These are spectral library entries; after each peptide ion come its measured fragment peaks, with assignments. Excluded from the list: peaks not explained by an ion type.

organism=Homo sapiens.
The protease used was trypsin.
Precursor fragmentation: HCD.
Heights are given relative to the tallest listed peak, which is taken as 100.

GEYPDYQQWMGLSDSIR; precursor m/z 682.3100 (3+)
136.077,100% immonium Y
159.079,11% a2
159.094,44% immonium W
175.121,37% y1
185.095,6% internal PD-CO
187.074,18% b2
213.090,18% internal PD
288.207,6% y2
292.132,6% internal YQ
350.138,12% b3
357.229,45% y3-H2O
375.238,11% y3
376.155,17% internal YPD
490.267,16% y4
504.216,18% internal PDYQ
559.290,8% y5-H2O
577.301,69% y5
632.274,13% internal PDYQQ
690.389,15% y6
729.396,14% y7-H2O
747.409,96% y7
818.357,13% internal PDYQQW
839.898,6% y14-NH3 2+
848.401,7% y14 2+
878.451,38% y8
981.409,13% b8
1064.532,21% y9
1192.601,9% y10
Probability: 99%

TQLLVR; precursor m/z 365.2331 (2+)
158.092,4% y1-NH3
175.118,28% y1
185.164,2% internal LV-CO
199.180,3% internal LL-CO
202.117,2% a2
212.102,6% b2-H2O
213.086,1% b2-NH3
213.159,2% internal LV
227.174,8% internal LL
230.113,27% b2
257.160,11% y2-NH3
274.186,15% y2
325.185,1% b3-H2O
343.197,2% b3
370.243,3% y3-NH3
387.270,32% y3
483.327,5% y4-NH3
500.353,100% y4
611.385,18% y5-NH3
628.411,6% y5
Probability: 98%